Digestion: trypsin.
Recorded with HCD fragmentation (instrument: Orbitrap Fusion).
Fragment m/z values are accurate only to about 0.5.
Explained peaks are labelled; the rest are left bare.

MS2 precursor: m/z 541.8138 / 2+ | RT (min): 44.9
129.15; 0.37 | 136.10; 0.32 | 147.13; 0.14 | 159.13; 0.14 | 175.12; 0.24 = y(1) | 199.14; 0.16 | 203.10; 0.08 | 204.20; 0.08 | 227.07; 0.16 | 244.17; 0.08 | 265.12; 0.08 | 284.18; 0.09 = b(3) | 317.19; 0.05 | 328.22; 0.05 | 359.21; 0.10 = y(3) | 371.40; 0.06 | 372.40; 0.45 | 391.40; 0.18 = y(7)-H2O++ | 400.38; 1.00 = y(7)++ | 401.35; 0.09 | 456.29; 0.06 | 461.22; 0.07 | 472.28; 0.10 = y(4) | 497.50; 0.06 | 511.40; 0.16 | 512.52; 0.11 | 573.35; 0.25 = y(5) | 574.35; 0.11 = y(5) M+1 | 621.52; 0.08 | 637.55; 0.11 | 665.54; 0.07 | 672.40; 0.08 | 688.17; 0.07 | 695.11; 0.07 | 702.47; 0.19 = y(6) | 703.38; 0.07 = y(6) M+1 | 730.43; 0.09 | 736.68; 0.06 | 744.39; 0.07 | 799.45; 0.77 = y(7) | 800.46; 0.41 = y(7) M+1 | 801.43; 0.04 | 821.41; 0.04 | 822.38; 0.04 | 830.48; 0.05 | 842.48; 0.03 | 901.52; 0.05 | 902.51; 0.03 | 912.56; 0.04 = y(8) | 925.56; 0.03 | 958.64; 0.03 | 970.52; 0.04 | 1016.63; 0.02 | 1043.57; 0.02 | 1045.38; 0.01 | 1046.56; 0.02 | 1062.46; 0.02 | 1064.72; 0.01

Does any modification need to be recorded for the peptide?
No modifications to list.

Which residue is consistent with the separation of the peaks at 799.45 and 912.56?
Measured gap 113.11 versus residue mass 113.08: a match to leucine or isoleucine (L/I).

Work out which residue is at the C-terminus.
Arginine (R)

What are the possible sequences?
LGIPETISPR [99%]

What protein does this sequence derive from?
Biorientation of chromosomes in cell division protein 1-like 1 (Bod1l, E9Q6J5), residues 2961 to 2970.

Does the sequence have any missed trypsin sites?
Zero.

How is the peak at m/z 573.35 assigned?
The peak at m/z 573.35 belongs to y(5), i.e. the last 5 residues (TISPR), charge 1+.